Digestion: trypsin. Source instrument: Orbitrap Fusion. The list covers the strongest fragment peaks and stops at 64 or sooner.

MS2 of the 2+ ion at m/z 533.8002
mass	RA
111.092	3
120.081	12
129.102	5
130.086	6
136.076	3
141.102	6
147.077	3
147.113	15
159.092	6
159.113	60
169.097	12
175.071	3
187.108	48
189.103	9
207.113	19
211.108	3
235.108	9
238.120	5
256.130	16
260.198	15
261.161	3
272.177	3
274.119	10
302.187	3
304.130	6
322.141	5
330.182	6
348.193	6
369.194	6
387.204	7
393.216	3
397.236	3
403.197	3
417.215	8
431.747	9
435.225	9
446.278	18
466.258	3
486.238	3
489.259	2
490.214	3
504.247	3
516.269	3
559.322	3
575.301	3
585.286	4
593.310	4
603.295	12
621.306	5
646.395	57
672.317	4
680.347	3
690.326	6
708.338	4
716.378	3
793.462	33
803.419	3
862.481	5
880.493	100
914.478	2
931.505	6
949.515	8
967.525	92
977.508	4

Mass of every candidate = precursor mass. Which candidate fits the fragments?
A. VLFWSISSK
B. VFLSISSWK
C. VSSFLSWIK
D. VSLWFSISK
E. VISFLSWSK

The answer is C.

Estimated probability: 99%
Annotated peaks:
y1: 147.113
y2: 260.198
y3: 446.278
y5: 646.395
y6: 793.462
y6^2+: 397.236
y7: 880.493
y8: 967.525
b2: 187.108
y1-18: 129.102
y1-17: 130.086
y7-18: 862.481
y7-18^2+: 431.747
y8-18: 949.515
b2-18: 169.097
b3-18: 256.130
b4-18: 403.197
a2: 159.113
int. SS-28: 147.077
int. SS: 175.071
int. SF-28: 207.113
int. SF: 235.108
int. FL: 261.161
int. SW: 274.119
int. SSF-18: 304.130
int. SSF: 322.141
int. SFL-18: 330.182
int. SFL: 348.193
int. LSW-18: 369.194
int. LSW: 387.204
int. SSFL: 435.225
immonium F: 120.081
immonium W: 159.092